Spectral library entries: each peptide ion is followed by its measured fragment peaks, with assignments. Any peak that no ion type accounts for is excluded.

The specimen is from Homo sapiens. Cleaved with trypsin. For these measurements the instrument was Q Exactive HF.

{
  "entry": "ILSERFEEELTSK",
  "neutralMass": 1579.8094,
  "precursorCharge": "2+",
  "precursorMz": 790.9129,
  "ions": [[129.103, 100, "y1-H2O"], [130.086, 30, "y1-NH3"], [147.113, 53, "y1"], [199.180, 40, "a2"], [216.134, 29, "y2-H2O"], [227.176, 13, "b2"], [234.145, 100, "y2"], [335.193, 60, "y3"], [448.276, 16, "y4"], [734.371, 16, "y12²⁺"], [781.906, 45, "precursor-H2O²⁺"], [875.459, 12, "b7"], [1004.507, 38, "b8"], [1105.546, 10, "a9"], [1133.547, 98, "b9"], [1218.640, 16, "a10"], [1246.636, 49, "b10"], [1347.671, 34, "b11"], [1354.643, 13, "y11"], [1416.691, 8, "b12-H2O"], [1434.696, 13, "b12"]]
}
Confidence: 0.99

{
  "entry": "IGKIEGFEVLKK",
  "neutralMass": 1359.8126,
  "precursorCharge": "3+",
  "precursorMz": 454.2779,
  "ions": [[102.055, 6, "E immonium"], [120.081, 43, "F immonium"], [129.102, 100, "y1-H2O"], [130.086, 15, "y1-NH3"], [147.113, 17, "y1"], [171.112, 5, "b2"], [275.208, 7, "y2"], [299.207, 7, "b3"], [388.290, 6, "y3"], [428.248, 5, "internal GKIE"], [487.357, 10, "y4"], [598.355, 5, "b6"], [616.401, 6, "y5"], [624.369, 13, "y11²⁺"], [820.496, 7, "y7"], [949.527, 14, "y8"], [1062.603, 7, "y9"]]
}
Confidence: 0.99

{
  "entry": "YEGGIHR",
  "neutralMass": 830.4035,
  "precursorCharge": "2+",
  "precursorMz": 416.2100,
  "ions": [[102.056, 6, "E immonium"], [110.072, 27, "H immonium"], [136.076, 100, "Y immonium"], [175.120, 32, "y1"], [265.119, 27, "a2"], [293.114, 8, "b2"], [350.134, 6, "b3"], [539.305, 46, "y5"], [668.344, 13, "y6"]]
}
Confidence: 0.95

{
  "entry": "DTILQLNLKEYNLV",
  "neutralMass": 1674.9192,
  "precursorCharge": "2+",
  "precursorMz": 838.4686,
  "ions": [[136.076, 53, "Y immonium"], [189.087, 6, "a2"], [200.140, 20, "internal LN-CO"], [217.082, 36, "b2"], [228.135, 17, "internal LN"], [231.171, 18, "y2"], [242.150, 22, "internal LQ"], [312.154, 100, "b3-H2O"], [330.166, 56, "b3"], [341.217, 5, "internal LNL"], [443.252, 9, "b4"], [469.278, 6, "internal LQLN"], [485.275, 6, "internal NLKE"], [535.254, 7, "internal KEYN"], [571.310, 5, "b5"], [765.410, 8, "y6"], [992.545, 7, "y8"]]
}
Confidence: 0.99

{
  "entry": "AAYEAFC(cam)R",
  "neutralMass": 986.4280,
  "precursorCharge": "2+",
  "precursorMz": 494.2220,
  "ions": [[115.087, 18, "a2"], [120.081, 3, "F immonium"], [136.076, 100, "Y immonium"], [143.081, 9, "b2"], [158.093, 3, "y1-NH3"], [175.119, 21, "y1"], [265.119, 19, "internal YE-CO"], [293.114, 11, "internal YE"], [318.124, 9, "y2-NH3"], [335.149, 6, "y2"], [364.150, 3, "internal AYE"], [465.193, 2, "y3-NH3"], [482.219, 14, "y3"], [553.255, 52, "y4"], [664.281, 5, "y5-H2O"], [682.297, 41, "y5"], [845.360, 24, "y6"]]
}
Confidence: 0.99